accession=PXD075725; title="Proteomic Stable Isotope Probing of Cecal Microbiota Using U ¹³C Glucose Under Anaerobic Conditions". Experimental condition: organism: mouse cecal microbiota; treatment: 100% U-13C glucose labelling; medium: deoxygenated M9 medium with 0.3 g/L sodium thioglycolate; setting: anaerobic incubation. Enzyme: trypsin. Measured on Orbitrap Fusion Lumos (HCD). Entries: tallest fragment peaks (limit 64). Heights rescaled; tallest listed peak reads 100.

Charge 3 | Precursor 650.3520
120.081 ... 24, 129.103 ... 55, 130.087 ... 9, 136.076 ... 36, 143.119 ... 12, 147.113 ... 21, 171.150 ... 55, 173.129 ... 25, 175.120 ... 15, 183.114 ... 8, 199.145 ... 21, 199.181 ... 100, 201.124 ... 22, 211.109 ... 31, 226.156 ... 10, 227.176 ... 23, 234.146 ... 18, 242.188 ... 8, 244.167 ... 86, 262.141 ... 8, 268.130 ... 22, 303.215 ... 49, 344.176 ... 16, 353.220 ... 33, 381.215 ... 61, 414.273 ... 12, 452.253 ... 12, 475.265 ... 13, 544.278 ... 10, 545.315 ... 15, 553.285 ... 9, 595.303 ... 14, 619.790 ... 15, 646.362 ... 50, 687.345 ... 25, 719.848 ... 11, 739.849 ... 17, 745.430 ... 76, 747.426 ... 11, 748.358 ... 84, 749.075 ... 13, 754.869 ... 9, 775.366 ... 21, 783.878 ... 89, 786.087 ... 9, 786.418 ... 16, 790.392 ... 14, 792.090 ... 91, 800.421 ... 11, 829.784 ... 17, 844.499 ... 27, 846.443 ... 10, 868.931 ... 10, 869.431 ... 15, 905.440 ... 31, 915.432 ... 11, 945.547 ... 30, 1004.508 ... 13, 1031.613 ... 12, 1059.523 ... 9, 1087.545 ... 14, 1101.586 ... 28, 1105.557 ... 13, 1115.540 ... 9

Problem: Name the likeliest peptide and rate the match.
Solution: LKDQYGAEVTVVTMGLPK, high

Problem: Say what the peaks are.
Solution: {"y2": 244.167, "y7": 745.430, "y1-18": 129.103, "y6": 646.362, "imm. Y": 136.076, "b8": 905.440, "y9": 945.547, "y8": 844.499, "b6-18": 687.345, "y1": 147.113, "b6-18^2+": 344.176, "y5": 545.315, "b10-18": 1087.545, "b9": 1004.508, "b10": 1105.557, "y4": 414.273, "y2-18": 226.156, "b10-18^2+": 544.278, "y1-17": 130.087, "b10^2+": 553.285, "b2": 242.188}

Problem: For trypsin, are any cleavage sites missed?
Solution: Total missed: 1 (after K2).

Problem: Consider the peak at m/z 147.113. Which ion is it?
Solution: That peak, m/z 147.113, is y1: the last residue (K), charge 1+.

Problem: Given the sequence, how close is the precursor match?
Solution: The theoretical m/z is 650.3519, which gives an error of +0.1 ppm.

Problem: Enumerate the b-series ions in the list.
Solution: b2, b8, b9 and b10.